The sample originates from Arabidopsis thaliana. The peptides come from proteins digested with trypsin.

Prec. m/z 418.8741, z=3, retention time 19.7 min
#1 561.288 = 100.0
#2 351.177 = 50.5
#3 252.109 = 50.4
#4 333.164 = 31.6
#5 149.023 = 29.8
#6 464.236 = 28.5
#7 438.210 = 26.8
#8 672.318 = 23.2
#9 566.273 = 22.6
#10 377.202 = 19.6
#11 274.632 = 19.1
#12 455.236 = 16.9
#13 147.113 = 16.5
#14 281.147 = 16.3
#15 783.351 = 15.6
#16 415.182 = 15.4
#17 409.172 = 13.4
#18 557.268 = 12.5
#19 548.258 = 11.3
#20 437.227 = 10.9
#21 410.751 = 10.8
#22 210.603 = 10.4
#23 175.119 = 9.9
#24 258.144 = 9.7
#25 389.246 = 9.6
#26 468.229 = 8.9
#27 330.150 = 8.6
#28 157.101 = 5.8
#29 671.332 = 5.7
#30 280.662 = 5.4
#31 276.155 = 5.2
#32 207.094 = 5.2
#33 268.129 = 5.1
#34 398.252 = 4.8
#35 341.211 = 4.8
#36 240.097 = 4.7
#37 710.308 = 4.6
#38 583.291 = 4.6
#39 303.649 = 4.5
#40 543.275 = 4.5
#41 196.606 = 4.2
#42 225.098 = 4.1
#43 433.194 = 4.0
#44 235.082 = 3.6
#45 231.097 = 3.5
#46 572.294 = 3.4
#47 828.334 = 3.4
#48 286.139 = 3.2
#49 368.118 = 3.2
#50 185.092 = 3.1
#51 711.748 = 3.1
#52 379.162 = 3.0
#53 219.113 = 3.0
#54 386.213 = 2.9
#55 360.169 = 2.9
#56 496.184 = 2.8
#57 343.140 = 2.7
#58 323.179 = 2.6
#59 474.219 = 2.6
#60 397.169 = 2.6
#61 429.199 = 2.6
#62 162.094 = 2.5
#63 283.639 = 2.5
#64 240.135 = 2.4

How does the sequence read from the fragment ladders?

The precursor ion (m/z 418.8741, charge 3+) has a neutral mass of 1253.600 Da.

The y-ion series, read from the C-terminus, with a start of 19.018 (water plus a proton):
y1 147.113: +128.095 = K
y2 276.155: +129.042 = E
y3 377.202: +101.047 = T
y4 464.236: +87.034 = S
y5 561.288: +97.052 = P
Interval from the last y ion to the full peptide (MH+): 693.32 = an unread stretch

b-ion ladder, read starting at the N-terminus, from a single proton (1.007):
b2 252.109: +251.102 = a mass that would fit H + N
b3 351.177: +99.068 = V
b4 438.210: +87.033 = S
b5 566.273: +128.063 = Q

Given the precursor mass, the b ion at 566.273 and the y ion at 561.288 break bonds that are 128.05 apart: Q

So far the sequence reads [gap 251.102]VSQQPSTEK, with masses in place of the unread parts.

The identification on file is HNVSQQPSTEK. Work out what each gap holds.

Gap 251.102 -> HN (251.102)
Whole peptide: calculated 1253.600 Da, measured 1253.600.

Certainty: very strong, 99%
Assigned peaks:
| m/z | ion |
|---|---|
| 147.113 | y(1) |
| 185.092 | internal PS |
| 210.603 | b(4)-H2O^2 |
| 231.097 | internal TE |
| 235.082 | b(2)-NH3 |
| 252.109 | b(2) |
| 258.144 | y(2)-H2O |
| 268.129 | internal PST-H2O |
| 274.632 | b(5)-H2O^2 |
| 276.155 | y(2) |
| 281.147 | y(5)^2 |
| 283.639 | b(5)^2 |
| 286.139 | internal PST |
| 323.179 | a(3) |
| 333.164 | b(3)-H2O |
| 351.177 | b(3) |
| 377.202 | y(3) |
| 415.182 | internal PSTE |
| 438.210 | b(4) |
| 464.236 | y(4) |
| 543.275 | y(5)-H2O |
| 548.258 | b(5)-H2O |
| 561.288 | y(5) |
| 566.273 | b(5) |
| 671.332 | y(6)-H2O |
| 672.318 | y(6)-NH3 |